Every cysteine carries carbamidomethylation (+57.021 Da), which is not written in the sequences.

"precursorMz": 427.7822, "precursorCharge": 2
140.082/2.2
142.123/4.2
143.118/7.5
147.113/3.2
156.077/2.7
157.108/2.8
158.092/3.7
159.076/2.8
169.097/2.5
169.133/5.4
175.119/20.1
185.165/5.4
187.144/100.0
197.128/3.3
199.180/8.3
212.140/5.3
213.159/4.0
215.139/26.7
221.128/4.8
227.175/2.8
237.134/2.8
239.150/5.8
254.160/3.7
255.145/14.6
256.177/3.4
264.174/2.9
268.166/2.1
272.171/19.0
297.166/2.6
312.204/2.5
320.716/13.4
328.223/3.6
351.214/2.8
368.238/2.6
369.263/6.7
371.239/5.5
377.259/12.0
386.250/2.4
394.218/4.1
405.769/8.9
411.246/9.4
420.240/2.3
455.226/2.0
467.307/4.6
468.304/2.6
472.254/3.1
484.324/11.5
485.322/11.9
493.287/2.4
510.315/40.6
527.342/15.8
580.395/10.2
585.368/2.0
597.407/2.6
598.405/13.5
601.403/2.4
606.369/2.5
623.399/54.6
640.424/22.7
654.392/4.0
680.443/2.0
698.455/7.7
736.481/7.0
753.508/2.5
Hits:
#1 TLRIVPR, probability 50%
#2 TLRLVPR, probability 50%
These differ only by I and L, which have the same mass.
Observed mass: 853.550 Da
Fragment ions (top candidate):
157.108 → y1-18
158.092 → y1-17
175.119 → y1
185.165 → internal-IV-28
187.144 → a2
197.128 → b2-18
213.159 → internal-IV
215.139 → b2
254.160 → y2-18
255.145 → y2-17
272.171 → y2
312.204 → y5-17^2
320.716 → y5^2
369.263 → internal-RIV
371.239 → b3
377.259 → y6^2
484.324 → b4
623.399 → y5-17
640.424 → y5
680.443 → b6
736.481 → y6-17
753.508 → y6

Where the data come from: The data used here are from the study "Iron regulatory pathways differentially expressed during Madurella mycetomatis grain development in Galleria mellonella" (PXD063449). The sample material stems from Madurella mycetomatis. The proteins underwent trypsin digestion. Acquisition: HCD on Q Exactive.